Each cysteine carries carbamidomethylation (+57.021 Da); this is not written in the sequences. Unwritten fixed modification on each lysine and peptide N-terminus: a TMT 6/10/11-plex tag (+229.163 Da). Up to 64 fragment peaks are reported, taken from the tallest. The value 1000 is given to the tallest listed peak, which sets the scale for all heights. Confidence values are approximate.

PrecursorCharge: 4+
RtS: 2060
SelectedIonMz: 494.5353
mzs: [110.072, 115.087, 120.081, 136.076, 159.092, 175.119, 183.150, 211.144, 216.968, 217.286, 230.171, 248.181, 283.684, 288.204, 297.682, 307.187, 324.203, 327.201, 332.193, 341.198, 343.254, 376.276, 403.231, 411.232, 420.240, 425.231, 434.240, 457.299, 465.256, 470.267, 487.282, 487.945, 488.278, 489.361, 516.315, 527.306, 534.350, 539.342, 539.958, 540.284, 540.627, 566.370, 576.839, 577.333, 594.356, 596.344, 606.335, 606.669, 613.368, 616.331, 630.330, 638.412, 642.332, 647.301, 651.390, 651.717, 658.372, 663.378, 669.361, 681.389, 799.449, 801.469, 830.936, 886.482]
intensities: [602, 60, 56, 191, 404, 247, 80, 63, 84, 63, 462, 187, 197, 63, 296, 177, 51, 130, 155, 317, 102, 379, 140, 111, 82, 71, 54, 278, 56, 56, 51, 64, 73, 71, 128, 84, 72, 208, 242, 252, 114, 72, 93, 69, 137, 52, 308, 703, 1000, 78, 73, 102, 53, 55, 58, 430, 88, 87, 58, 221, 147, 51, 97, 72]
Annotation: none made
Sequences that fit: unassigned
Precursor neutral mass: 1974.112 Da

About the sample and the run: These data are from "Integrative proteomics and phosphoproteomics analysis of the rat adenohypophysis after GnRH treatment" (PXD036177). This one is from Rattus norvegicus. Sample conditions: material: adenohypophysis; multiplexed conditions: negative control and GnRH (gonadorelin) treated. The peptides result from digestion with trypsin. The spectra come from Q Exactive HF, and fragmentation was by HCD.